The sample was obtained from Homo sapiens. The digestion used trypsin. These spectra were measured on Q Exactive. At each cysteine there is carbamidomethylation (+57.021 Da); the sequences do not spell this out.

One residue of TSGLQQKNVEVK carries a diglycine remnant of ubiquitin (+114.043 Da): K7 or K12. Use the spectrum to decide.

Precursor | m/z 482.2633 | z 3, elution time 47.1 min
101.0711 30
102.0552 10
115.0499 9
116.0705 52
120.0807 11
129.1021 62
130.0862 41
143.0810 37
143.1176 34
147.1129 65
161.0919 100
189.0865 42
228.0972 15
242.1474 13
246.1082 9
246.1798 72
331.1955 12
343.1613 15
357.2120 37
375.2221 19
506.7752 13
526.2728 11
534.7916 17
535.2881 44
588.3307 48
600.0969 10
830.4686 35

The modified site is K7, giving TSGLQQK(gg)NVEVK. ion(s): y1 at 147.1129, y2 at 246.1798 and y3 at 375.2221 | fits: K7 | does not fit: K12.

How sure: 0.99
Peak identities:
ion	m/z
y1 +K	147.1129
y2 +V	246.1798
y3 +E	375.2221
y5 +NV	588.3307
y6 +K(gg)	830.4686
b2 +TS	189.0865
b3 +G	246.1082
y1-H2O	129.1021
y1-NH3	130.0862
y3-H2O	357.2120
y8-H2O++	534.7916
y8-NH3++	535.2881
b3-H2O	228.0972
a2	161.0919
int. LQ	242.1474
int. NVE	343.1613
imm Q	101.0711
imm E	102.0552